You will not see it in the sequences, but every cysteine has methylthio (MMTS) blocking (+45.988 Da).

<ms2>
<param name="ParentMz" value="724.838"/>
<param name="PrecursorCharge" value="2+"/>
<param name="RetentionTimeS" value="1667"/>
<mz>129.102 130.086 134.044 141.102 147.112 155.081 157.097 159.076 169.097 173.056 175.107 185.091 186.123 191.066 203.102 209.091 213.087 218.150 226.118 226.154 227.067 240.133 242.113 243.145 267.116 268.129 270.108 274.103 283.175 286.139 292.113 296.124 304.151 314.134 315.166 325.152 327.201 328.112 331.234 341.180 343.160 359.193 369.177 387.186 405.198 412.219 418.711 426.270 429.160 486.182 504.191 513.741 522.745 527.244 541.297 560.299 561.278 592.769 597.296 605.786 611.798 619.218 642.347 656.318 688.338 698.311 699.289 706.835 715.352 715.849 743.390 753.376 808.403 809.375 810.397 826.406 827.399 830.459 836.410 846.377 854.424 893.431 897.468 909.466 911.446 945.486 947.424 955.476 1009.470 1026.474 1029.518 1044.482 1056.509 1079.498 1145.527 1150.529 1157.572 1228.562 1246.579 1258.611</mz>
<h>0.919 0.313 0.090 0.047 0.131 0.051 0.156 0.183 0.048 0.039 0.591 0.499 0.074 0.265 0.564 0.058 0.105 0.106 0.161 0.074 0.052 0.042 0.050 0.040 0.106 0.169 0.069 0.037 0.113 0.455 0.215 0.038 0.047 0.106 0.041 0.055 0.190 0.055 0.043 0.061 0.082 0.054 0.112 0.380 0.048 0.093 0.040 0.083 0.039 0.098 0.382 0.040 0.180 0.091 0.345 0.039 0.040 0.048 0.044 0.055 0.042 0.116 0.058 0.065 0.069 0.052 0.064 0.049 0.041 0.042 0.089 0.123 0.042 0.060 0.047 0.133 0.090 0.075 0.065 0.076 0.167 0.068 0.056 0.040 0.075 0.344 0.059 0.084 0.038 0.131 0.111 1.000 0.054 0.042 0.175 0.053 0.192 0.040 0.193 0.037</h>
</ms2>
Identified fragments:
- y1, 134.04
- y2, 191.07
- y3, 292.11
- y5, 504.19
- y6, 619.22
- y8, 846.38
- y9, 947.42
- y10, 1044.48
- y10++, 522.75
- y11, 1145.53
- y12, 1246.58
- b2, 203.10
- b3, 304.15
- b4, 405.20
- b8, 830.46
- b9, 945.49
- b11, 1157.57
- b12, 1258.61
- y2-H2O, 173.06
- y3-H2O, 274.10
- y5-H2O, 486.18
- y10-H2O, 1026.47
- y10-H2O++, 513.74
- y12-H2O, 1228.56
- b2-H2O, 185.09
- b3-H2O, 286.14
- b4-H2O, 387.19
- a2, 175.11
- internal TG, 159.08
- internal DP, 213.09
- internal PDT-H2O, 296.12
- internal PDT, 314.13
- internal PTK, 327.20
- internal DPD, 328.11
- internal PTKV, 426.27
- internal DPDT, 429.16
- internal PTKVD, 541.30
Leading candidate: TTTTPTKVDPDTGD
Estimated probability: 0.99
Competing matches: none found
Mods: none; Molecular formula: C59H97N15O27; Intensity explained: 57%; Cleavages seen: 10 of 13; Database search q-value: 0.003

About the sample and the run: Proteins were proteolysed with trypsin. Fragment ions were generated by HCD.